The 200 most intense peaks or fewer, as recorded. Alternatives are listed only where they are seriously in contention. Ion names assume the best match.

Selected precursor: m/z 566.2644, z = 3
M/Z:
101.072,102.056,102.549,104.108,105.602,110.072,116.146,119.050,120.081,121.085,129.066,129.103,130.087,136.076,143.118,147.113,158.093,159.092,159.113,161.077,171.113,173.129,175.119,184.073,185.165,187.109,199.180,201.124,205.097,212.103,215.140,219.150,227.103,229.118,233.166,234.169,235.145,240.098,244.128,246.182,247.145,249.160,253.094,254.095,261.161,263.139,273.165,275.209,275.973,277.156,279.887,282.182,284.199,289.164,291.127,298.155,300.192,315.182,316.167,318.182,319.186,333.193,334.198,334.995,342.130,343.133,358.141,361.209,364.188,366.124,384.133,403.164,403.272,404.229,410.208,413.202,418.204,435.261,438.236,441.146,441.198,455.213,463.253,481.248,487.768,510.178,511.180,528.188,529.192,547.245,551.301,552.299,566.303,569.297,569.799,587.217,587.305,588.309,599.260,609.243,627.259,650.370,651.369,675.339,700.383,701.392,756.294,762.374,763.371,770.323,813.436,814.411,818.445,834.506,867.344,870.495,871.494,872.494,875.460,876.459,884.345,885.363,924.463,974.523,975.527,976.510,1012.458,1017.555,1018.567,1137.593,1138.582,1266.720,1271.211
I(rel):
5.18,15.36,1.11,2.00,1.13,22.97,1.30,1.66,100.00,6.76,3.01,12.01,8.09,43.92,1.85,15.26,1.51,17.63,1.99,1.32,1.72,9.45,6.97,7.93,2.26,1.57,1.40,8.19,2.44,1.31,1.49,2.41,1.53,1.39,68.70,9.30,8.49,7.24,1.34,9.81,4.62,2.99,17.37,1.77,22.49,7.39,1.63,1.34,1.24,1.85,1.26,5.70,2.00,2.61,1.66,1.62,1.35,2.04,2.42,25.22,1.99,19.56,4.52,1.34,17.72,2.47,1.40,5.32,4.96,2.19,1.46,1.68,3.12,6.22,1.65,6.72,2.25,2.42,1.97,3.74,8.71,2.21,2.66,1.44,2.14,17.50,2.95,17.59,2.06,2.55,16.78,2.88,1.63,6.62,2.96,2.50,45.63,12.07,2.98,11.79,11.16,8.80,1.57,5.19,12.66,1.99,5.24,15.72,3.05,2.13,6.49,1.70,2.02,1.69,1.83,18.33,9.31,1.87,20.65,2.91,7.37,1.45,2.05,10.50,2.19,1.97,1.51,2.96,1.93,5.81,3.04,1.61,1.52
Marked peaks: Imm-Q (101.072); Imm-E (102.056); Imm-H (110.072); Imm-F (120.081); Imm-F 13C (121.085); y1-H2O (129.103); y1-NH3 (130.087); Imm-Y (136.076); y1 (147.113); Imm-W (159.092); SV-CO internal (159.113); SV internal (187.109); VE-CO internal (201.124); VF-CO internal (219.150); VE internal (229.118); YV-CO internal (235.145); GSV internal (244.128); VF internal (247.145); b2 (253.094); b2 13C (254.095); YV internal (263.139); y2-H2O (315.182); y2-NH3 (316.167); VFA internal (318.182); VFA internal 13C (319.186); y2 (333.193); y2 13C (334.198); b3-H2O (366.124); b3 (384.133); y3 (404.229); YVF internal (410.208); YVFA internal (481.248); b5-H2O (510.178); b5-H2O 13C (511.180); b5 (528.188); b5 13C (529.192); y4 (551.301); y4 13C (552.299); a6 (599.260); b6-H2O (609.243); b6 (627.259); y5 (650.370); y5 13C (651.369); b7 (756.294); y6 (813.436); b8-NH3 (867.344); b8 (884.345); y7-NH3 (924.463)
Candidate peptides:
1. HDMGSVEQYVFAWK (0.99)
Modifications: none
Monoisotopic mass: 1695.7715 Da
Cleavages seen: 11 of 13
Observed mass: 1695.771 Da
Residues the ladder does not order: H1-D2, G4-S5

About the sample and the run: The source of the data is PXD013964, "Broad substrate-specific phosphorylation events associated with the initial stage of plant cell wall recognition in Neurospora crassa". Organism of origin: Neurospora crassa. Recorded for this sample: strain: FGSC 2489; genotype: wild type; medium: Vogel's salts, pre-grown on 2% sucrose; treatment: D-xylose; dose: 2 mM; time: 2 minute. Cleavage enzyme: trypsin. For these measurements the instrument was Q Exactive.